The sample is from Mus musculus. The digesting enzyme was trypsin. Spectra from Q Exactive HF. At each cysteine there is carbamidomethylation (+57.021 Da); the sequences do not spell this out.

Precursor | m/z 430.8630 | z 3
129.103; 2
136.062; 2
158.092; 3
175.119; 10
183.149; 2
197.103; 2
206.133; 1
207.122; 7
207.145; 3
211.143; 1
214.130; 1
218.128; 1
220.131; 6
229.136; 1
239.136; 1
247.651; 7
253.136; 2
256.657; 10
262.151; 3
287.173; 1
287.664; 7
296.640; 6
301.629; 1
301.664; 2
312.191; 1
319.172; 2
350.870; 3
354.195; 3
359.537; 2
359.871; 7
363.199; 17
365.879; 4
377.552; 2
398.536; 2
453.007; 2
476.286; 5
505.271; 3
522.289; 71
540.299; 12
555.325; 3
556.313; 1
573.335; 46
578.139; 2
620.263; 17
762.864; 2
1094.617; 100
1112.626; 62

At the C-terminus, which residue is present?
R = arginine.

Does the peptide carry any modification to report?
Yes. Reportable: phosphorylation on S3 and phosphorylation on T5.

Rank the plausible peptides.
GRS[Phospho]RT[Phospho]PLTSR (0.99)

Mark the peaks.
158.092,y1-NH3
175.119,y1
197.103,b2-NH3
214.130,b2
220.131,b4-H3PO4++
262.151,y2
287.173,y5++
312.191,int PLT
363.199,y3
476.286,y4
555.325,y5-H2O
556.313,y5-NH3
573.335,y5
620.263,b5-H3PO4

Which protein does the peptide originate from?
Serine/arginine repetitive matrix protein 2 (Srrm2, Q8BTI8), residues 1796 to 1805.

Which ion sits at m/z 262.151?
That peak, m/z 262.151, is y2: the last 2 residues (SR), charge 1+.

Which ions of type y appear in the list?
y1, y2, y3, y4 and y5.